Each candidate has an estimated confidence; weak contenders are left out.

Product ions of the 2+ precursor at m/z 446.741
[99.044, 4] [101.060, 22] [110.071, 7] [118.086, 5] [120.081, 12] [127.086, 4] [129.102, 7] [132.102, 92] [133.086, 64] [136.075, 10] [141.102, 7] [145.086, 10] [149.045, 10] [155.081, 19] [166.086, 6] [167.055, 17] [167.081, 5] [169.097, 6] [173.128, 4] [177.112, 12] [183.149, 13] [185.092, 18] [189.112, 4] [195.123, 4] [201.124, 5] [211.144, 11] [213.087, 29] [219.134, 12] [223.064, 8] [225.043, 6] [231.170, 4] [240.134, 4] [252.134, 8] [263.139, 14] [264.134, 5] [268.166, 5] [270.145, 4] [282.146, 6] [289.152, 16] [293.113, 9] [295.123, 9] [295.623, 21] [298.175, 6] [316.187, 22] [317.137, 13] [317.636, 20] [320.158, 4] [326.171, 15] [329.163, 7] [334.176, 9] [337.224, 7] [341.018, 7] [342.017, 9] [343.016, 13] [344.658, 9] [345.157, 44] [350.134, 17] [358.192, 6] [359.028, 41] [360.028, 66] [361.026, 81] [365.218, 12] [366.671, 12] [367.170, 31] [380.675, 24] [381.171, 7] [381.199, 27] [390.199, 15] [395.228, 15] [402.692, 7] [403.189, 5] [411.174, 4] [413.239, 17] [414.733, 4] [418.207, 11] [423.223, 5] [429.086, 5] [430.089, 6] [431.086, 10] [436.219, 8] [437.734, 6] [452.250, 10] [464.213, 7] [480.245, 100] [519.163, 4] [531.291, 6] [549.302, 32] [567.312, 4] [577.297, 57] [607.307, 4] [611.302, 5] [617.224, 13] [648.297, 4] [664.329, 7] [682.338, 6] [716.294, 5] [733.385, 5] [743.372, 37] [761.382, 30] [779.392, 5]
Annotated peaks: 480.245 is b5 | 132.102 is y1 | 577.297 is b6 | 743.372 is b8-H2O | 549.302 is y6-H2O | 761.382 is b8 | 316.187 is y3 | 413.239 is y4 | 395.228 is y4-H2O | 326.171 is b3 | 183.149 is a2 | 219.134 is y2 | 211.144 is b2 | 452.250 is y5-H2O | 436.219 is int(PGPPS) | 252.134 is int(PGP) | 664.329 is y7-H2O | 464.213 is int(PDPGP) | 682.338 is y7 | 437.734 is prec-H2O²⁺ | 282.146 is int(PPS) | 298.175 is a3 | 733.385 is a8 | 779.392 is y8 | 201.124 is y2-H2O | 264.134 is int(PPS-H2O) | 423.223 is b4 | 567.312 is y6
Candidate: LPDPGPPSL (0.99)
Modifications: none
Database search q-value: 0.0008
From protein: Interferon regulatory factor 3 (IRF3, Q14653)
Precursor neutral mass: 891.467 Da
Order not fixed by the main ion series: none

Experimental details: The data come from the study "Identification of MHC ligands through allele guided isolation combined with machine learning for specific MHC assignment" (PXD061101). The analysed material came from Homo sapiens. Sample details: strain: LP-1; material: cell line MHC class I immunopeptides; extract: 20% acetonitrile C18 elution. Digestion: none; peptides measured without protease treatment. MS2 spectra: HCD, acquired on Q Exactive.